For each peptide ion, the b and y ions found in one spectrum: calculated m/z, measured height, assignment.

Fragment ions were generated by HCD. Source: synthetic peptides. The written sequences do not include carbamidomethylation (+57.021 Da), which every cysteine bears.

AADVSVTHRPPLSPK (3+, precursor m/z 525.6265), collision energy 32
143.081 33 b2
147.113 25 y1
244.166 26 y2
258.108 37 b3
331.198 7 y3
357.177 2 b4
466.277 8 y8(2+)
516.801 18 y9(2+)
543.277 2 b6
566.335 18 y10(2+)
609.851 89 y11(2+)
638.387 19 y6
644.325 3 b7
659.385 42 y12(2+)
666.357 4 b13(2+)
716.899 100 y13(2+)
752.418 23 y14(2+)
794.488 4 y7
931.547 6 y8
1032.595 7 y9
1218.695 2 y11

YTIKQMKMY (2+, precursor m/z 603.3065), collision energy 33
182.081 67 y1
265.118 100 b2
313.122 67 y2
378.202 5 b3
414.709 25 y6(2+)
441.217 41 y3
447.249 15 b7(2+)
471.251 13 y7(2+)
506.297 10 b4
512.770 44 b8(2+)
521.775 35 y8(2+)
572.257 36 y4
634.356 51 b5
700.316 33 y5
765.396 52 b6
828.411 79 y6
893.491 20 b7
941.495 37 y7
1024.532 10 b8
1042.542 12 y8

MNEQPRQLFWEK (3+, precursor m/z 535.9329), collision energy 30
147.113 23 y1
246.091 12 b2
276.155 14 y2
375.133 8 b3
462.235 16 y3
499.248 2 b8(2+)
552.303 44 y8(2+)
609.303 4 y4
616.333 16 y9(2+)
680.854 48 y10(2+)
722.387 3 y5
737.875 100 y11(2+)
1103.600 9 y8

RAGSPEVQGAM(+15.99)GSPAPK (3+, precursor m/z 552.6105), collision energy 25
147.113 2 y1
235.130 5 b5(2+)
244.166 18 y2
299.651 9 b6(2+)
315.203 2 y3
349.185 25 b7(2+)
352.176 16 y7(2+)
372.199 7 b4
387.694 9 y8(2+)
412.255 13 y4
413.214 12 b8(2+)
416.205 17 y9(2+)
441.725 30 b9(2+)
477.244 15 b10(2+)
480.234 27 y10(2+)
499.287 5 y5
529.769 9 y11(2+)
550.761 6 b11(2+)
556.309 30 y6
579.272 2 b12(2+)
598.294 100 b6
622.788 4 b13(2+)
642.816 1 y13(2+)
671.314 1 b14(2+)
686.332 1 y14(2+)
697.363 48 b7
703.344 32 y7
706.833 5 b15(2+)
755.359 1 b16(2+)
774.381 12 y8
825.421 22 b8
831.403 66 y9
882.443 7 b9
953.480 5 b10
959.461 15 y10
1058.530 1 y11
1100.515 1 b11
1157.537 1 b12
1244.569 1 b13

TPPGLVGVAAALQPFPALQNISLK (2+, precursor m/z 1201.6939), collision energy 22
147.113 2 y1
199.108 7 b2
260.197 3 y2
296.160 1 b3
347.229 29 y3
353.182 1 b4
460.313 5 y4
466.266 12 b5
565.334 40 b6
574.356 11 y5
622.356 7 b7
702.414 11 y6
721.424 43 b8
792.461 27 b9
815.499 5 y7
863.499 20 b10
886.536 1 y8
919.530 1 y18(2+)
934.536 28 b11
969.065 1 y19(2+)
983.588 19 y9
1025.607 1 y20(2+)
1047.620 45 b12
1102.644 16 y22(2+)
1130.657 3 y10
1151.170 8 y23(2+)
1175.678 88 b13
1227.710 100 y11
1272.731 1 b14
1355.768 22 y12
1419.799 6 b15
1468.852 11 y13
1539.889 7 y14
1587.889 1 b17
1610.927 3 y15
1681.964 1 y16

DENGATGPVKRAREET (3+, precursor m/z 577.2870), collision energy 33
120.066 2 y1
245.077 34 b2
359.120 4 b3
381.199 1 y6(2+)
416.141 6 b4
445.246 1 y7(2+)
487.178 1 b5
494.780 1 y8(2+)
534.252 1 y4
543.307 7 y9(2+)
571.817 44 y10(2+)
605.289 2 y5
622.341 85 y11(2+)
657.860 29 y12(2+)
686.371 90 y13(2+)
743.392 100 y14(2+)
807.913 1 y15(2+)

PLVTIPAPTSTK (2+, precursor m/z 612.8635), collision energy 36
147.113 2 y1
211.144 77 b2
248.160 3 y2
310.213 21 b3
335.193 9 y3
411.260 17 b4
436.240 4 y4
524.344 1 b5
533.293 74 y5
604.330 9 y6
701.383 100 y7
814.467 10 y8
915.515 15 y9
1014.583 13 y10
1127.667 3 y11

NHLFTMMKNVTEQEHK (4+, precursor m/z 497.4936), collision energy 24
142.589 7 y2(2+)
147.113 32 y1
207.111 7 y3(2+)
252.109 66 b2
271.140 11 y4(2+)
365.193 28 b3
386.185 10 y6(2+)
413.214 9 y3
458.888 8 y11(3+)
492.571 9 y12(3+)
492.741 58 y8(2+)
502.246 9 b8(2+)
512.262 32 b4
541.273 50 y4
541.594 30 y13(3+)
556.788 54 y9(2+)
559.268 41 b9(2+)
579.288 50 y14(3+)
608.802 54 b10(2+)
613.309 52 b5
622.309 100 y10(2+)
659.326 15 b11(2+)
670.315 82 y5
687.829 46 y11(2+)
723.847 11 b12(2+)
738.353 47 y12(2+)
744.350 32 b6
771.363 43 y6
875.390 12 b7

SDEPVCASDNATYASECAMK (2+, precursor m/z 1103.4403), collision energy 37
147.113 29 y1
203.066 70 b2
278.153 36 y2
332.109 38 b3
349.190 35 y3
429.162 39 b4
509.221 95 y4
528.230 23 b5
638.264 45 y5
688.261 16 b6
725.296 100 y6
796.333 94 y7
959.396 59 y8
1060.444 58 y9
1131.481 25 y10
1245.524 29 y11
1360.551 19 y12
1447.583 35 y13
1518.620 20 y14
1678.651 15 y15

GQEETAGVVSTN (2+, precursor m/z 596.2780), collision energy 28
133.061 100 y1
186.087 41 b2
234.108 76 y2
315.130 21 b3
321.140 56 y3
420.209 58 y4
444.173 15 b4
519.277 6 y5
545.220 8 b5
576.299 12 y6
616.257 13 b6
647.336 11 y7
673.279 12 b7
748.384 9 y8
772.347 42 b8
871.416 18 b9
958.448 5 b10
1059.495 1 b11

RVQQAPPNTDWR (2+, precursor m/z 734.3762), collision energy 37
175.119 17 y1
256.177 1 b2
361.198 100 y2
384.235 2 b3
443.214 2 y7(2+)
512.294 5 b4
583.331 16 b5
680.384 2 b6
788.369 2 y6
885.421 10 y7
891.480 3 b8
956.458 4 y8
992.527 2 b9
1084.517 3 y9
1107.554 55 b10
1212.576 3 y10
1293.633 2 b11
1311.644 4 y11